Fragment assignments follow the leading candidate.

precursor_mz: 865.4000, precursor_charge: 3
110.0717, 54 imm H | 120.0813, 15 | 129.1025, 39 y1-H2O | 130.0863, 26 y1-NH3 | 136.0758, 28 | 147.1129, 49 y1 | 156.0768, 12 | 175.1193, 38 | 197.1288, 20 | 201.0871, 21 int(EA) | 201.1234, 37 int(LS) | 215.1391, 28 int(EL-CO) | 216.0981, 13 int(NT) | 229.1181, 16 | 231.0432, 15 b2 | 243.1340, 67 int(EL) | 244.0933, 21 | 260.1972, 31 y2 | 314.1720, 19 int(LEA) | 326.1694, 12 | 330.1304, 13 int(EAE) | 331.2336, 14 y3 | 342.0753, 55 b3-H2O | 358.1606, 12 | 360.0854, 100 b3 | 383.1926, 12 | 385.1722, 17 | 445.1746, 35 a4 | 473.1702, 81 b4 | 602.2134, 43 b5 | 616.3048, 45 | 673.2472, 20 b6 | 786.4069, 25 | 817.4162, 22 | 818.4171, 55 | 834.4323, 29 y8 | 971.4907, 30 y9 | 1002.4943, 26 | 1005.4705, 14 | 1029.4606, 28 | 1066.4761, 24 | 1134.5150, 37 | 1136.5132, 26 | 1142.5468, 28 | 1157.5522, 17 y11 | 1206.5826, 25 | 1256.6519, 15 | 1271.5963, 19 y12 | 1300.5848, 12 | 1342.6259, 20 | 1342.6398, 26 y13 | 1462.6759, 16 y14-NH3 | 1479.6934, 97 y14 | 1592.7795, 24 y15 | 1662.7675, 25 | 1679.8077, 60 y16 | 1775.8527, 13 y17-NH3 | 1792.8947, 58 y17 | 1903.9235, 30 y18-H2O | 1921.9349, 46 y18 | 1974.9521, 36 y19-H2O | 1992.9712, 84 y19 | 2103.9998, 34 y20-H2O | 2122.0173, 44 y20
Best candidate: C[+39.9949]SELEAELSLHANGEHSNSNTALK
Confidence in the match: 75%
Precursor neutral mass: 2593.178 Da

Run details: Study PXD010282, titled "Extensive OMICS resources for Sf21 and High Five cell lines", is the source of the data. The study's record names Spodoptera frugiperda and Trichoplusia ni. Protease: trypsin. These are deconvoluted peaks, so an ion of higher charge, the precursor included, can appear at its 1+ m/z.